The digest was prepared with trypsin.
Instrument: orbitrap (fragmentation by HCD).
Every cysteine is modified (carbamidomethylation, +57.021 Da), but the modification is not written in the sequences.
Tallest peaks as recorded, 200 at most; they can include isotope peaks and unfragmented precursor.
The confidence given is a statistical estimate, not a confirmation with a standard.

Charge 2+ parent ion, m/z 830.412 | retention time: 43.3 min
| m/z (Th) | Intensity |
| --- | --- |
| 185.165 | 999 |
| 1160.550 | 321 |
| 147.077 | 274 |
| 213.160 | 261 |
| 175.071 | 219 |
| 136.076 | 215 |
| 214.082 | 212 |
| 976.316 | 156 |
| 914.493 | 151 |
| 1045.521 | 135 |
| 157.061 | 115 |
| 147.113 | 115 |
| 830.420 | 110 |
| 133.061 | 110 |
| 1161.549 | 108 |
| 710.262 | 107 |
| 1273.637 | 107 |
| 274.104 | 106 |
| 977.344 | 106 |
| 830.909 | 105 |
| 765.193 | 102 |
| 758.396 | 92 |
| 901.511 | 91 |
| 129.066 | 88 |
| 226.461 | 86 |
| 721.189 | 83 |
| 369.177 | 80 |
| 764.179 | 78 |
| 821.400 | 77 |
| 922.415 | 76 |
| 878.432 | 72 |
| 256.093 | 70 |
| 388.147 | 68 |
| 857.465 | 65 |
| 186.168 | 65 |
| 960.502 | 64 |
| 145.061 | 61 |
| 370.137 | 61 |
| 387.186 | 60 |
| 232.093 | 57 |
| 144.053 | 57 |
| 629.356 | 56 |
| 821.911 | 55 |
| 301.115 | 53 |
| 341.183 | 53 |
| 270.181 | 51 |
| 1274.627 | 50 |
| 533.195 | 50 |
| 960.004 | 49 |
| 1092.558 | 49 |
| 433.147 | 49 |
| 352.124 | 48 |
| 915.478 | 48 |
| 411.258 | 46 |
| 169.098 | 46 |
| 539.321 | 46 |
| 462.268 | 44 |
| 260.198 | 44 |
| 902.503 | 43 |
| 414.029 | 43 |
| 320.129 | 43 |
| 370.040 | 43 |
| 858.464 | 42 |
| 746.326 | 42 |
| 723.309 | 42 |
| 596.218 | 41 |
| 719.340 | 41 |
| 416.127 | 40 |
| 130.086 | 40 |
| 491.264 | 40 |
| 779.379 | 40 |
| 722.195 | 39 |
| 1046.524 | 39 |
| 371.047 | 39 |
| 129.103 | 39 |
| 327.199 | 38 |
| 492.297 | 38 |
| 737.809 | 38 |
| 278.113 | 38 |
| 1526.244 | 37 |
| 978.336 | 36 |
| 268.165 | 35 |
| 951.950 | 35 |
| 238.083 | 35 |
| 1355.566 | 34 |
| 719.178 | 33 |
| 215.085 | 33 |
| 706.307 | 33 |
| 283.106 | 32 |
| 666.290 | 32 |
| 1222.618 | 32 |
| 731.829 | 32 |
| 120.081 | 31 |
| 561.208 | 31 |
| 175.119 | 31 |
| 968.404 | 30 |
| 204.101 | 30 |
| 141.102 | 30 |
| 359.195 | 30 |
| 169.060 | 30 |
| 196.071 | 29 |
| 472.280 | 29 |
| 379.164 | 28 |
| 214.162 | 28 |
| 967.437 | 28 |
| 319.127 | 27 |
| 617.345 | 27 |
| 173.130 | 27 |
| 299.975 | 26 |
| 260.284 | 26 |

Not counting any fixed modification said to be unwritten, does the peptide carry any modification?
No, nothing to report.

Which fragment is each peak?
175.119	y1 +R
492.297	y4 +GFI
629.356	y5 +H
758.396	y6 +E
857.465	y7 +V
914.493	y8 +G
1045.521	y9 +M
1160.550	y10 +D
1273.637	y11 +I
274.104	b3 +EGS
387.186	b4 +L
746.326	b7 +IDM
169.060	b2-H2O
256.093	b3-H2O
369.177	b4-H2O
359.195	a4
821.400	p-H2O++
120.081	F immonium
858.464	y7 iso1
1046.524	y9 iso1
1161.549	y10 iso1

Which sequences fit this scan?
{"EGSLIDMGVEHGFIR": "very strong, 99%"}

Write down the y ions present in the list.
y1, y4, y5, y6, y7, y8, y9, y10 and y11.

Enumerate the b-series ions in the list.
b3, b4 and b7.